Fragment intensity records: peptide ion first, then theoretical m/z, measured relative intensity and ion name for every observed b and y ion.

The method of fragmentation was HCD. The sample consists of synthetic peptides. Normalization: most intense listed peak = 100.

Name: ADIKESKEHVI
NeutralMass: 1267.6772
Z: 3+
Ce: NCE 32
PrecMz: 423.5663
peaks:
  969.536: 18.6  # y8
  841.441: 46.6  # y7
  712.399: 27.3  # y6
  625.367: 5.6  # y5
  599.327: 38.4  # y10(2+)
  569.299: 10.7  # b10(2+)
  557.293: 17.8  # b5
  541.814: 30.0  # y9(2+)
  519.764: 74.9  # b9(2+)
  497.272: 17.6  # y4
  485.272: 100.0  # y8(2+)
  428.250: 3.1  # b4
  368.229: 18.3  # y3
  356.703: 21.0  # y6(2+)
  300.155: 5.4  # b3
  231.170: 27.0  # y2
  187.071: 34.0  # b2
  132.102: 82.9  # y1

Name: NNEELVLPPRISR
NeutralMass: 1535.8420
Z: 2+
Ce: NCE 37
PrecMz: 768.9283
peaks:
  1050.678: 11.1  # y9
  937.594: 23.3  # y8
  838.526: 26.1  # y7
  725.442: 84.1  # y6
  654.885: 13.8  # y11(2+)
  600.262: 23.5  # b5
  590.364: 36.0  # y10(2+)
  525.843: 27.6  # y9(2+)
  487.178: 59.6  # b4
  469.301: 13.5  # y8(2+)
  419.767: 19.1  # y7(2+)
  363.224: 35.4  # y6(2+)
  358.136: 54.5  # b3
  229.093: 77.1  # b2
  175.119: 100.0  # y1

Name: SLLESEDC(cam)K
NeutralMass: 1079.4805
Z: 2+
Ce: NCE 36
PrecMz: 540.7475
peaks:
  993.456: 1.2  # y8
  880.372: 57.9  # y7
  767.288: 49.4  # y6
  638.245: 76.3  # y5
  551.213: 8.9  # y4
  422.170: 30.5  # y3
  314.207: 7.9  # b3
  307.143: 100.0  # y2
  201.123: 74.7  # b2
  147.113: 9.3  # y1